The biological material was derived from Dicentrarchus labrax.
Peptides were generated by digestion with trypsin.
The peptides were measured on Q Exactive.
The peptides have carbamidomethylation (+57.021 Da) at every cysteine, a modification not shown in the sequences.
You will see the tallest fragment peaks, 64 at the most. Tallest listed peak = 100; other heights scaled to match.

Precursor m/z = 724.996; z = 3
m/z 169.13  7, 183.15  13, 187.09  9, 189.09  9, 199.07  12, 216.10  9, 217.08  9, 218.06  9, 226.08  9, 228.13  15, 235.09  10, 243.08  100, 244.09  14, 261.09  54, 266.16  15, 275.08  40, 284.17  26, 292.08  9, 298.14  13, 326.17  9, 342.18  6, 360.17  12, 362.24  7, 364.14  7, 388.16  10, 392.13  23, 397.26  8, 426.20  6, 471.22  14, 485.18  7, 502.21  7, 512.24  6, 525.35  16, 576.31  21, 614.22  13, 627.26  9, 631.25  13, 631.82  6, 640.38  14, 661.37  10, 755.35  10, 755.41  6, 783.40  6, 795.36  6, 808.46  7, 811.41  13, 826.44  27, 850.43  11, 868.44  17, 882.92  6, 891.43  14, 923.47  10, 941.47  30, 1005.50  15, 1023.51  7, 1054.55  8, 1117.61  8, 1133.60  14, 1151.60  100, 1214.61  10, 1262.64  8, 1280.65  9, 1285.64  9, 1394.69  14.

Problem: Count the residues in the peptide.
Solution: It contains 19 residues.

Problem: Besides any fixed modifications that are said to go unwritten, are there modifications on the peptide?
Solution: Yes, it has acetylation on the N-terminus.

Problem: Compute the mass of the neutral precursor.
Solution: With 1.00728 as the proton mass, (m/z − 1.00728) × 3 = 2171.966 Da.

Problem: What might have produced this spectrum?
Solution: [+42.0106]-SMMCGGLNEPIDADDKIHK - high, 99%

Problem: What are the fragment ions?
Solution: 1151.60 [y10] | 243.08 [b2-H2O] | 261.09 [b2] | 275.08 [internal CGG] | 941.47 [y8] | 826.44 [y7] | 284.17 [y2] | 392.13 [b3] | 576.31 [y10++] | 525.35 [y4] | 266.16 [y2-H2O] | 228.13 [internal LN] | 640.38 [y5] | 891.43 [y16++] | 244.09 [internal NE] | 1133.60 [y10-H2O] | 1394.69 [y12] | 811.41 [y15++] | 388.16 [internal CGGL] | 226.08 [internal NE-H2O] | 1280.65 [y11] | 627.26 [internal PIDADD] | 218.06 [internal CG] | 326.17 [internal PID] | 292.08 [internal MC] | 216.10 [internal NE-CO] | 1054.55 [y9] | 397.26 [y3] | 1262.64 [y11-H2O] | 364.14 [a3] | 631.82 [y11-H2O++] | 512.24 [internal PIDAD] | 882.92 [y16-NH3++] | 755.41 [y6] | 342.18 [internal GGLN]

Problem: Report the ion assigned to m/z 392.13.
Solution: You are looking at b3 at m/z 392.13, which corresponds to the first 3 residues (SMM), charge 1+.

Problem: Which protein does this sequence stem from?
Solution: Cystatin-B (CYTB, E6ZIU0), residues 2 to 20.

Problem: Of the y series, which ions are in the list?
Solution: y2, y3, y4, y5, y6, y7, y8, y9, y10, y11, y12, y15 and y16.